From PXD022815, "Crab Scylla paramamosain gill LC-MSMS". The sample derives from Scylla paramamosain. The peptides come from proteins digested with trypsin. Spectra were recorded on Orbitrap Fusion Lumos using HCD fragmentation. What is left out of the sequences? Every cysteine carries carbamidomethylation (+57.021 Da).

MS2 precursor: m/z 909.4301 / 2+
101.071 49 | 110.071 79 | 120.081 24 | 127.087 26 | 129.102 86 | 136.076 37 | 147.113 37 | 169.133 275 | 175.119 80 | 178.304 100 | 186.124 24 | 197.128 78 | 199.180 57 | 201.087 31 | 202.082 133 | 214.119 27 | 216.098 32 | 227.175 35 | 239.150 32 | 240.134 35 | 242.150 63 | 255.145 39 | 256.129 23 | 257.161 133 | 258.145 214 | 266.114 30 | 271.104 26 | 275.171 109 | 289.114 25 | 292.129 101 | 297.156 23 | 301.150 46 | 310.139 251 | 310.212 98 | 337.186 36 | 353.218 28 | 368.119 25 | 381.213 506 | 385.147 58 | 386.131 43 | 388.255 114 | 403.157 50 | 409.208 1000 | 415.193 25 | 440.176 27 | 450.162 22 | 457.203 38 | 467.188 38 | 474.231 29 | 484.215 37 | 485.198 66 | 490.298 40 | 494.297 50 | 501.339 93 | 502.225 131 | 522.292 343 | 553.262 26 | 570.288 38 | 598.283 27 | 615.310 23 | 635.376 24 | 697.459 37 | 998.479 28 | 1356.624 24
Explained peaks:
m/z 175.119: y1 +R
m/z 490.298: y4 +TTL
m/z 998.479: y8
m/z 1356.624: y12
m/z 297.156: b3-H2O
m/z 101.071: immonium Q
m/z 120.081: immonium F
m/z 136.076: immonium Y
Best hit: VSQFATADEYTDTTLR
Posterior probability: 90%
Mods: none; Molecular formula: C78H120N20O30; Error: -1.3 ppm; Backbone bonds with an ion: 4 of 15; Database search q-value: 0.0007